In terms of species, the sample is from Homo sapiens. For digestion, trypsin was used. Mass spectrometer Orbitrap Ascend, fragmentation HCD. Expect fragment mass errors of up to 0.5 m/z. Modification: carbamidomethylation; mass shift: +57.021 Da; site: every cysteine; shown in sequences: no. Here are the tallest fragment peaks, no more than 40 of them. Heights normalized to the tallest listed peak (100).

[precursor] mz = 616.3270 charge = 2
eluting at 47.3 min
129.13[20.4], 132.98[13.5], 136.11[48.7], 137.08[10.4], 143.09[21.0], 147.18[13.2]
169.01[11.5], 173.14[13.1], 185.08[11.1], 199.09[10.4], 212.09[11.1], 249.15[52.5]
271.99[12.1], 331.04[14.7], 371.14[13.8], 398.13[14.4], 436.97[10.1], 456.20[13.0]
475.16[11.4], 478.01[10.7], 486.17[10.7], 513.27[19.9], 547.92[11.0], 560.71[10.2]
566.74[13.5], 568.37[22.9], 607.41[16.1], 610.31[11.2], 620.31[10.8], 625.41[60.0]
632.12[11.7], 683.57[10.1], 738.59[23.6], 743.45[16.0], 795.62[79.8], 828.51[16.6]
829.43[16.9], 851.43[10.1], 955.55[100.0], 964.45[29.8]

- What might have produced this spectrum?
  YLCGLGAVGGVR[Label:13C(6)15N(4)]
Assignment confidence: high
Next best: none

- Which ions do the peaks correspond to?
  y1 at 185.08, y4 at 398.13, y6 at 568.37, y7 at 625.41, y8 at 738.59, y9 at 795.62, y10 at 955.55, a2 at 249.15

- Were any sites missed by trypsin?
  Missed sites: 0.

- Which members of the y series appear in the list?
  y1, y4, y6, y7, y8, y9 and y10.

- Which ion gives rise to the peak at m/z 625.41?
  At m/z 625.41: y7, corresponding to the last 7 residues (GAVGGVR), charge 1+.